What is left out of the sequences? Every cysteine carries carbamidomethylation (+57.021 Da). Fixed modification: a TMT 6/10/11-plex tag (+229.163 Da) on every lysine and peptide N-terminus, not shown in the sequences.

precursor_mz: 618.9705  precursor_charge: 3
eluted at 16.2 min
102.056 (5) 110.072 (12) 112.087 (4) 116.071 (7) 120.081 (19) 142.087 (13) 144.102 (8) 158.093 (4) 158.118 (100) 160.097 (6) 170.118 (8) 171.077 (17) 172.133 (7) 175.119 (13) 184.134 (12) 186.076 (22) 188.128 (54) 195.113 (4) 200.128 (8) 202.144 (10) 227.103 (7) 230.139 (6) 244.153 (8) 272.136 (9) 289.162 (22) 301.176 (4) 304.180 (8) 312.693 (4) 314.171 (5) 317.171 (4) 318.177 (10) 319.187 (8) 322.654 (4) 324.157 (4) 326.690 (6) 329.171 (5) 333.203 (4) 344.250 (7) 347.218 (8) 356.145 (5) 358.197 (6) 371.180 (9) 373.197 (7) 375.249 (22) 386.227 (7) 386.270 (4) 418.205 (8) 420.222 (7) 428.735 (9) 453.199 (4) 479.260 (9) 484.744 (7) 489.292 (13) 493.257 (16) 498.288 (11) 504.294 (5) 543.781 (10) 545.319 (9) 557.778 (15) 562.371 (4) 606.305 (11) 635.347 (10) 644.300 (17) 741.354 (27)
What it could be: {"REHFGEEPPEENR": "99%"}
Intensity explained: 38%
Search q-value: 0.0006
From protein: Ryanodine receptor 1 (Ryr1, E9PZQ0)
Taxon: Mus musculus
Order not fixed by the main ion series: E2-H3, F4-G5, P9-E10
Assigned peaks:
ion	m/z
y6	741.354
y2	289.162
immonium F	120.081
y5	644.300
b6^2+	493.257
b7^2+	557.778
y1	175.119
immonium H	110.072
b2-NH3	498.288
b8^2+	606.305
b3-NH3^2+	318.177
b3-NH3	635.347
y6^2+	371.180
b5^2+	428.735
y2-NH3	272.136
y3	418.205
b5-NH3^2+	420.222
b6-NH3^2+	484.744
b3^2+	326.690
int(EEP)	356.145
immonium E	102.056
y1-NH3	158.093
int(EPP)	324.157
immonium R-NH3	112.087
y5^2+	322.654
b1	386.270
int(EEPP)	453.199

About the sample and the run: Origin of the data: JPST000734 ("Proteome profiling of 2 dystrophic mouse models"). Sampled organism(s): Mus musculus. Conditions of this sample: strain: C57BL/6 background; material: tibialis anterior muscle; health: mixed: healthy and Duchenne muscular dystrophy models; time: 80 weeks of age; multiplexed genotypes: wild type, mdx, mdx52 (3 mice each); fraction: IEF fraction 57. The digesting enzyme was trypsin. Fragmentation was carried out by HCD, with Q Exactive as the instrument.